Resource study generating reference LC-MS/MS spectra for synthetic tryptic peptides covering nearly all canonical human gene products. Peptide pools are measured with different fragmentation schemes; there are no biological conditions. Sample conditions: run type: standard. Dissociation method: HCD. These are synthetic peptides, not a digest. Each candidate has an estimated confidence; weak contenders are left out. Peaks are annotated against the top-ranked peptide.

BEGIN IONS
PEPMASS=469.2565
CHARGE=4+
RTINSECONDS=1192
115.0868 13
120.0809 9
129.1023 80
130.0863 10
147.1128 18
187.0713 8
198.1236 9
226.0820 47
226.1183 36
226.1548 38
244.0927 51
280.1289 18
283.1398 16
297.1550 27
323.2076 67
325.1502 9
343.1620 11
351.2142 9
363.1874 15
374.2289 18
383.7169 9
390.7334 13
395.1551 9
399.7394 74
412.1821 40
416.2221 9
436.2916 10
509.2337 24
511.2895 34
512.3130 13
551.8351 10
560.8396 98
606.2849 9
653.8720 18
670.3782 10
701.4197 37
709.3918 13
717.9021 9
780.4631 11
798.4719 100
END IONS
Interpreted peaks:
| m/z | ion |
|---|---|
| 147.11 | y1 |
| 363.19 | y3 |
| 701.42 | y6 |
| 351.21 | y6^2+ |
| 798.47 | y7 |
| 399.74 | y7^2+ |
| 512.31 | y9^2+ |
| 560.84 | y10^2+ |
| 374.23 | y10^3+ |
| 653.87 | y12^2+ |
| 717.90 | y13^2+ |
| 511.29 | y14^3+ |
| 383.72 | y14^4+ |
| 244.09 | b2 |
| 343.16 | b3 |
| 129.10 | y1-18 |
| 130.09 | y1-17 |
| 780.46 | y7-18 |
| 390.73 | y7-18^2+ |
| 551.84 | y10-18^2+ |
| 709.39 | y13-17^2+ |
| 226.08 | b2-18 |
| 325.15 | b3-18 |
| 187.07 | int. GE |
| 198.12 | int. PQ-28 |
| 226.12 | int. PQ |
| 226.15 | int. PK |
| 283.14 | int. PQG |
| 323.21 | int. PPK |
| 412.18 | int. PQGE |
| 436.29 | int. KPPL |
| 509.23 | int. PQGEP |
| 606.28 | int. PQGEPP |
Sequence: ENVPQGEPPKPPLKSEK
Reliability: 99%
PTMs: none | Formula: C83H136N22O27 | Theoretical neutral mass: 1872.9945 Da | Precursor neutral mass: 1872.997 Da | Residues the ladder does not order: E1-N2, G6-E7, P9-K10, P12-K14, S15-E16